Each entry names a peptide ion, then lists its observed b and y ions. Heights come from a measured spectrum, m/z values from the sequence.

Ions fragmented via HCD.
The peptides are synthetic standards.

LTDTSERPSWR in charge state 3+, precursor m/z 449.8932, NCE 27
mass:175.12 int:2 ann:y1; mass:215.14 int:7 ann:b2
mass:273.15 int:1 ann:y4^2; mass:330.17 int:1 ann:b3
mass:351.20 int:4 ann:y5^2; mass:361.20 int:1 ann:y2
mass:415.72 int:1 ann:y6^2; mass:431.21 int:1 ann:b4
mass:450.72 int:1 ann:b8^2; mass:459.23 int:5 ann:y7^2
mass:509.76 int:31 ann:y8^2; mass:545.28 int:3 ann:y4
mass:567.27 int:90 ann:y9^2; mass:587.28 int:1 ann:b10^2
mass:617.79 int:100 ann:y10^2; mass:701.38 int:1 ann:y5
mass:900.44 int:1 ann:b8

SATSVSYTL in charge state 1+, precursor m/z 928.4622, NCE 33
mass:132.10 int:4 ann:y1; mass:159.08 int:100 ann:b2
mass:233.15 int:97 ann:y2; mass:260.12 int:93 ann:b3
mass:347.16 int:67 ann:b4; mass:446.22 int:33 ann:b5
mass:533.26 int:35 ann:b6; mass:797.37 int:6 ann:b8

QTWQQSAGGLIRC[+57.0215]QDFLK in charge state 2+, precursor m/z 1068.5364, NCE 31
mass:147.11 int:54 ann:y1; mass:230.11 int:36 ann:b2
mass:260.20 int:34 ann:y2; mass:407.27 int:69 ann:y3
mass:416.19 int:47 ann:b3; mass:544.25 int:22 ann:b4
mass:796.91 int:17 ann:y14^2; mass:810.38 int:13 ann:y6
mass:860.94 int:13 ann:y15^2; mass:953.98 int:87 ann:y16^2
mass:966.48 int:50 ann:y7; mass:995.48 int:55 ann:b17^2
mass:1004.51 int:51 ann:y17^2; mass:1079.57 int:21 ann:y8
mass:1249.67 int:15 ann:y10; mass:1306.69 int:94 ann:y11
mass:1377.73 int:47 ann:y12; mass:1464.76 int:100 ann:y13
mass:1592.82 int:43 ann:y14; mass:1729.81 int:13 ann:b15

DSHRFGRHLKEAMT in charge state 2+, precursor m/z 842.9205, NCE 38
mass:120.07 int:12 ann:y1; mass:251.11 int:9 ann:y2
mass:340.13 int:37 ann:b3; mass:496.23 int:12 ann:b4
mass:553.78 int:9 ann:b9^2; mass:579.28 int:10 ann:y5
mass:617.83 int:21 ann:b10^2; mass:682.35 int:32 ann:b11^2
mass:717.87 int:18 ann:b12^2; mass:783.39 int:24 ann:b13^2
mass:785.41 int:100 ann:y13^2; mass:829.42 int:21 ann:y7
mass:1106.56 int:11 ann:b9; mass:1189.61 int:12 ann:y10

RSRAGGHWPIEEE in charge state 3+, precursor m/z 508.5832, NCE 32
mass:148.06 int:30 ann:y1; mass:277.10 int:5 ann:y2
mass:293.16 int:2 ann:b6^2; mass:361.69 int:46 ann:b7^2
mass:400.24 int:1 ann:b3; mass:406.15 int:1 ann:y3
mass:454.73 int:100 ann:b8^2; mass:503.26 int:28 ann:b9^2
mass:559.80 int:43 ann:b10^2; mass:585.32 int:2 ann:b6
mass:616.28 int:8 ann:y5; mass:624.32 int:80 ann:b11^2
mass:688.84 int:27 ann:b12^2; mass:722.38 int:5 ann:b7
mass:802.36 int:1 ann:y6; mass:908.46 int:2 ann:b8

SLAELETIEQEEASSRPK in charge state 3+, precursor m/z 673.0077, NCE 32
mass:147.11 int:46 ann:y1; mass:201.12 int:100 ann:b2
mass:244.17 int:23 ann:y2; mass:272.16 int:28 ann:b3
mass:401.20 int:16 ann:b4; mass:574.33 int:15 ann:y5
mass:645.37 int:24 ann:y6; mass:687.85 int:19 ann:y12^2
mass:752.37 int:35 ann:y13^2; mass:774.41 int:22 ann:y7
mass:808.91 int:37 ann:y14^2; mass:873.43 int:32 ann:y15^2
mass:903.45 int:26 ann:y8; mass:908.95 int:61 ann:y16^2
mass:1031.51 int:31 ann:y9; mass:1160.55 int:37 ann:y10
mass:1374.69 int:11 ann:y12

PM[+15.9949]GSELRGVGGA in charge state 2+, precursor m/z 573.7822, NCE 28
mass:147.08 int:6 ann:y2; mass:204.10 int:10 ann:y3
mass:245.10 int:52 ann:b2; mass:302.12 int:5 ann:b3
mass:360.19 int:3 ann:y5; mass:389.15 int:2 ann:b4
mass:394.19 int:1 ann:b7^2; mass:422.70 int:2 ann:b8^2
mass:472.24 int:17 ann:b9^2; mass:500.75 int:9 ann:b10^2
mass:516.29 int:6 ann:y6; mass:518.19 int:4 ann:b5
mass:525.26 int:11 ann:y11^2; mass:529.26 int:7 ann:b11^2
mass:629.37 int:13 ann:y7; mass:758.42 int:9 ann:y8
mass:787.38 int:1 ann:b7; mass:845.45 int:10 ann:y9
mass:902.47 int:100 ann:y10; mass:943.47 int:4 ann:b9
mass:1000.49 int:2 ann:b10; mass:1049.50 int:27 ann:y11

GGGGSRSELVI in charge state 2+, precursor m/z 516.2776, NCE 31
mass:115.05 int:1 ann:b2; mass:132.10 int:29 ann:y1
mass:229.09 int:1 ann:b4; mass:231.17 int:12 ann:y2
mass:280.13 int:1 ann:b7^2; mass:344.65 int:3 ann:b8^2
mass:401.20 int:6 ann:b9^2; mass:450.73 int:1 ann:b10^2
mass:459.26 int:1 ann:y9^2; mass:472.23 int:2 ann:b6
mass:559.26 int:1 ann:b7; mass:688.30 int:46 ann:b8
mass:801.38 int:100 ann:b9; mass:803.46 int:2 ann:y7
mass:860.48 int:1 ann:y8; mass:900.45 int:43 ann:b10
mass:917.51 int:1 ann:y9

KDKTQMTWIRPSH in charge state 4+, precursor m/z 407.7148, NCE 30
mass:156.08 int:100 ann:y1; mass:237.14 int:4 ann:b4^2
mass:243.11 int:5 ann:y2; mass:244.13 int:19 ann:b2
mass:248.63 int:3 ann:y4^2; mass:305.18 int:3 ann:y5^2
mass:340.16 int:19 ann:y3; mass:398.22 int:31 ann:y6^2
mass:448.74 int:44 ann:y7^2; mass:462.24 int:22 ann:y11^3
mass:462.58 int:12 ann:b11^3; mass:496.26 int:26 ann:y4
mass:500.59 int:92 ann:y12^3; mass:510.25 int:5 ann:b8^2
mass:514.26 int:26 ann:y8^2; mass:578.29 int:8 ann:y9^2
mass:609.35 int:42 ann:y5; mass:628.81 int:24 ann:y10^2
mass:795.43 int:21 ann:y6; mass:896.47 int:17 ann:y7
mass:1027.51 int:8 ann:y8

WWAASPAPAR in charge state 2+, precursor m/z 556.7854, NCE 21
mass:343.21 int:4 ann:y3; mass:373.17 int:48 ann:b2
mass:444.20 int:24 ann:b3; mass:463.75 int:3 ann:y9^2
mass:511.30 int:46 ann:y5; mass:515.24 int:10 ann:b4
mass:598.33 int:35 ann:y6; mass:602.27 int:9 ann:b5
mass:669.37 int:28 ann:y7; mass:740.40 int:100 ann:y8
mass:926.48 int:4 ann:y9

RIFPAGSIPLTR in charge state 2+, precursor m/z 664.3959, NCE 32
mass:175.12 int:82 ann:y1; mass:270.19 int:9 ann:b2
mass:276.17 int:6 ann:y2; mass:372.22 int:6 ann:y7^2
mass:417.26 int:18 ann:b3; mass:421.75 int:4 ann:b8^2
mass:456.27 int:16 ann:y9^2; mass:470.27 int:12 ann:b9^2
mass:486.30 int:29 ann:y4; mass:529.80 int:8 ann:y10^2
mass:599.39 int:6 ann:y5; mass:642.37 int:32 ann:b6
mass:686.42 int:5 ann:y6; mass:729.40 int:30 ann:b7
mass:743.44 int:11 ann:y7; mass:814.48 int:75 ann:y8
mass:842.49 int:100 ann:b8; mass:911.53 int:75 ann:y9
mass:1052.63 int:18 ann:b10; mass:1058.60 int:38 ann:y10
mass:1153.67 int:23 ann:b11; mass:1171.68 int:38 ann:y11